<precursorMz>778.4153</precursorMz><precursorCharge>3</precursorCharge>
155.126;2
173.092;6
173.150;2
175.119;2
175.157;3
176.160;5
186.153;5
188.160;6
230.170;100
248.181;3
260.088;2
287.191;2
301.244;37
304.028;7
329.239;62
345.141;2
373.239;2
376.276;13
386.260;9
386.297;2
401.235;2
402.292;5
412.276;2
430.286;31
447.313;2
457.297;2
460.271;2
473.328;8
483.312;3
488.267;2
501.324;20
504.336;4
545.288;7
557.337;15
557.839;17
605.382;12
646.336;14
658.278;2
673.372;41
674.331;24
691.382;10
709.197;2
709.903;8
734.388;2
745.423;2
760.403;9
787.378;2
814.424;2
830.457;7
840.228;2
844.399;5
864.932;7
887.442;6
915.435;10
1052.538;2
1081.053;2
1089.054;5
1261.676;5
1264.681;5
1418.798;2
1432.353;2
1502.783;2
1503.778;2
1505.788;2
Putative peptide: [+229.1629]-GNSGEP[+15.9949]GAP[+15.9949]GNK[+229.1629]GDTGAK[+229.1629] [75%]
Neutral mass: 2332.224 Da
Peaks accounted for:
whole tag	230.170
b1	287.191
int DTGA	345.141
a2	373.239
y1	376.276
b2	401.235
y2-NH3	430.286
y2	447.313
a3	460.271
b3	488.267
y3	504.336
b4	545.288
y4	605.382
a5	646.336
b5	674.331
y10(2+)	709.903
y11(2+)	745.423
y6-NH3	760.403
b6	787.378
int P[+15.9949]GNK[+229.1629]GD	814.424
y13(2+)	830.457
b7	844.399
b14(2+)	864.932
a8	887.442
b8	915.435
y10	1418.798

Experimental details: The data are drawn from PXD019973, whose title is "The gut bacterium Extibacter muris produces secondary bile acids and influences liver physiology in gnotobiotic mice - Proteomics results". Derived from Mus musculus. Sample details: material: liver. Proteins were cut into peptides with trypsin. The instrument in this experiment was Q Exactive HF.